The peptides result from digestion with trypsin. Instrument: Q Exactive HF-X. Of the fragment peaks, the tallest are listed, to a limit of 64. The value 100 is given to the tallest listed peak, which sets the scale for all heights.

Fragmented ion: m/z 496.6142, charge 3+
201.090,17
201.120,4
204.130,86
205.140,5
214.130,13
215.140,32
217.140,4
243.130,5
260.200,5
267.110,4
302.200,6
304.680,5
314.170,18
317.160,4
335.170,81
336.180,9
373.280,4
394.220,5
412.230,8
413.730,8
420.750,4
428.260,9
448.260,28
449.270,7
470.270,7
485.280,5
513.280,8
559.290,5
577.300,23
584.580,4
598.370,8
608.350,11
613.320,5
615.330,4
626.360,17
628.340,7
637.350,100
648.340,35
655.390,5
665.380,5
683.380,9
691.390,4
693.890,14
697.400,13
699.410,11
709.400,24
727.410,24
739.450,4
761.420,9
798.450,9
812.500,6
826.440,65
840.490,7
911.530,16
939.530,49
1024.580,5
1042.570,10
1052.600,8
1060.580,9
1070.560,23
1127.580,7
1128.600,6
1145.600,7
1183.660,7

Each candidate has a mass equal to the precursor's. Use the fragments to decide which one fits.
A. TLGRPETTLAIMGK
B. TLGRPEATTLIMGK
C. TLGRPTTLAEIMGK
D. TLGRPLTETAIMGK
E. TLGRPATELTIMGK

Option C: TLGRPTTLAEIMGK. Matches among the b and y ions: 8 for A, 9 for B, 15 for C, 9 for D and 12 for E.

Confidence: confident, 99%
Assignments: [(214.130, "int(GR)"), (215.140, "b2"), (304.680, "b6-H2O^2+"), (314.170, "int(LAE)"), (335.170, "y3"), (412.230, "b8-NH3^2+"), (420.750, "b8^2+"), (428.260, "b4"), (448.260, "y4"), (559.290, "y5-H2O"), (577.300, "y5"), (598.370, "a6"), (608.350, "b6-H2O"), (613.320, "int(PTTLAE)"), (626.360, "b6"), (628.340, "y12-H2O^2+"), (637.350, "y12^2+"), (648.340, "y6"), (693.890, "y13^2+"), (699.410, "a7"), (709.400, "b7-H2O"), (727.410, "b7"), (761.420, "y7"), (812.500, "a8"), (840.490, "b8"), (911.530, "b9"), (1042.570, "y10-H2O"), (1060.580, "y10")]